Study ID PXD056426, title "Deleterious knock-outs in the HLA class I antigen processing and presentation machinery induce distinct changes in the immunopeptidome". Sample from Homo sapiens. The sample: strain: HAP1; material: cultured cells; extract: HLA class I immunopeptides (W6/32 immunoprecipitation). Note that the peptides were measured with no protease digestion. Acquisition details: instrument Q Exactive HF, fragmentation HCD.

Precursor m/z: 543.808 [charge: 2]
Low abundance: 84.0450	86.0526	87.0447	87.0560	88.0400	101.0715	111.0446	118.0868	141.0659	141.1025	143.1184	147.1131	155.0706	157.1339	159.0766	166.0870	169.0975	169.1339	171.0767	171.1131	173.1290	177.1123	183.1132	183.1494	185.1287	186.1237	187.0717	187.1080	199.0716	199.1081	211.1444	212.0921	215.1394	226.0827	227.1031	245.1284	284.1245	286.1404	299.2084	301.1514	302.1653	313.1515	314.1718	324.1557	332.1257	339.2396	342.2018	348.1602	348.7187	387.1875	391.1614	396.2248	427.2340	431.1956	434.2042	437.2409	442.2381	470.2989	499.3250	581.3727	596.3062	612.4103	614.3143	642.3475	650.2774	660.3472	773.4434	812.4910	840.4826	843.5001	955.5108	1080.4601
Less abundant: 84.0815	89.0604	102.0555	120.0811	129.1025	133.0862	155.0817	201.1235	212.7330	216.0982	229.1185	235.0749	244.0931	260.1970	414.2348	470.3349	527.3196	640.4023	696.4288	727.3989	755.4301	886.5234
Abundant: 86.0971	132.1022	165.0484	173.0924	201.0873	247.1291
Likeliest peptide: AELGKDLIDL
Certainty: very high, 99%
Bonds covered: 6 of 9
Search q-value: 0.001
Protein: Tectonic-like complex member MKS1 (MKS1, Q9NXB0)
Residues: 45-54
Residues the ladder does not order: A1-E2, G4-D6
Ions assigned: y1 at 132.1022 | y2 at 247.1291 | y7 at 773.4434 | y8 at 886.5234 | b2 at 201.0873 | b3 at 314.1718 | b6 at 614.3143 | b7 at 727.3989 | b8 at 840.4826 | b9 at 955.5108 | y2-H2O at 229.1185 | y3-H2O at 342.2018 | y7-H2O at 755.4301 | b6-H2O at 596.3062 | a2 at 173.0924 | a8 at 812.4910 | int. LGK at 299.2084 | int. GKD at 301.1514 | int. LGKD at 414.2348 | int. KDLI at 470.2989 | imm. E-H2O at 84.0450 | imm. K-NH3 at 84.0815 | imm. L/I at 86.0971 | imm. D at 88.0400 | imm. E at 102.0555